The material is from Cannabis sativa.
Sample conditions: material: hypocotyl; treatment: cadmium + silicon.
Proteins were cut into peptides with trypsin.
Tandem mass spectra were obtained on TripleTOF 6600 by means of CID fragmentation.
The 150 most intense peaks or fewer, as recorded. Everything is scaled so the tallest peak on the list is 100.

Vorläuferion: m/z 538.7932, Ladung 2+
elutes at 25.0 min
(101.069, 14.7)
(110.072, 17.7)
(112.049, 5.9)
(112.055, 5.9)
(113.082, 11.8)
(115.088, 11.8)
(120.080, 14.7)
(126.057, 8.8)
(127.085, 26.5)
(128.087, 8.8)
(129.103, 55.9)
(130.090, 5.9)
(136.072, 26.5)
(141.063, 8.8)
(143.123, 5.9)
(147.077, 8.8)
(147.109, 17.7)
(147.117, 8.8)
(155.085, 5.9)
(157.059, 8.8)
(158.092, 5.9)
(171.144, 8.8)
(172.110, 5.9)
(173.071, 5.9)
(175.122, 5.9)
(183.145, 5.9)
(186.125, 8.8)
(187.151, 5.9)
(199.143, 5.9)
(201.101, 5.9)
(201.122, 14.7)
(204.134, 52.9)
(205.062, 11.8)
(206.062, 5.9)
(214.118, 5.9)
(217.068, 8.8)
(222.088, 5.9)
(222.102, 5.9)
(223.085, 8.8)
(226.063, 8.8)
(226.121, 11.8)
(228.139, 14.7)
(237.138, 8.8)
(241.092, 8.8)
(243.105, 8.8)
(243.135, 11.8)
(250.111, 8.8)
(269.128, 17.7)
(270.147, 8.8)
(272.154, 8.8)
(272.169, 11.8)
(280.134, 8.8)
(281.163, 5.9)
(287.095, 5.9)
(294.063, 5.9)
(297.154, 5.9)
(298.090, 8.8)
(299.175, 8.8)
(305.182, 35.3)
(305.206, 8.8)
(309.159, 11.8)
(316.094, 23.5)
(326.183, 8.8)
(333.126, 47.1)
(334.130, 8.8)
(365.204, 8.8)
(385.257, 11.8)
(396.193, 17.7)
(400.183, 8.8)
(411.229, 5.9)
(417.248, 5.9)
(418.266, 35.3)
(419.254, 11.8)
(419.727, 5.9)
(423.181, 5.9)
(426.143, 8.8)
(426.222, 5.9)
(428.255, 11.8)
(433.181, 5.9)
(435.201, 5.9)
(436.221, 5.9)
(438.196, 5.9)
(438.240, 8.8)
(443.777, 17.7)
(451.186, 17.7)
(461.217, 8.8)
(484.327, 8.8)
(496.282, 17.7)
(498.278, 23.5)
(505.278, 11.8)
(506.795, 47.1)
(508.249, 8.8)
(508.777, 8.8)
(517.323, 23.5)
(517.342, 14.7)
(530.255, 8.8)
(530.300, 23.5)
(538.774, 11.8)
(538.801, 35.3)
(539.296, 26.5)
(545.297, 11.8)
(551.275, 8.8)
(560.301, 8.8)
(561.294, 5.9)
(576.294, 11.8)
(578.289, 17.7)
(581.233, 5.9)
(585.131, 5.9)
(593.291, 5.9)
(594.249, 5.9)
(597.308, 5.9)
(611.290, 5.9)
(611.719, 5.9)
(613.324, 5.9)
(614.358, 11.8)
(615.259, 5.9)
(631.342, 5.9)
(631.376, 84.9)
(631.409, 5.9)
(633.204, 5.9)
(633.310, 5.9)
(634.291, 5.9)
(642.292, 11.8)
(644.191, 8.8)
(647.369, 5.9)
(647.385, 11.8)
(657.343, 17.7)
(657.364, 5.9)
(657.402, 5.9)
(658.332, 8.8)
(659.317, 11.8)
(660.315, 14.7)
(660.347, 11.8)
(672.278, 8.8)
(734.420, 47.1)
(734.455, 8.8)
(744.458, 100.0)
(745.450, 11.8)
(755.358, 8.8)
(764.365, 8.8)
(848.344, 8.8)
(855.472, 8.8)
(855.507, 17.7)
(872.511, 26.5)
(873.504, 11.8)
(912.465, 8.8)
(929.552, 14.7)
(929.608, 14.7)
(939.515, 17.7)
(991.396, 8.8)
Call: M[Oxidation]GQLNVLTGK
How sure: confident, 99%
Other candidates: none
Molecular formula: C45H81N13O15S
Calculated monoisotopic mass: 1075.5696 Da
Backbone bonds with an ion: 8 of 9
Order taken from the database: G9-K10
Matched peaks:
204.134 y2
305.182 y3
418.266 y4
517.342 y5
631.376 y6
744.458 y7
872.511 y8
929.552 y9
205.062 b2
333.126 b3
659.317 b6
129.103 y1-H2O
186.125 y2-H2O
614.358 y6-NH3
855.507 y8-NH3
428.255 y8-NH3²⁺
316.094 b3-NH3
642.292 b6-NH3
912.465 b9-H2O
506.795 parent-CH4SO²⁺
101.069 imm(Q)
334.130 b3 13C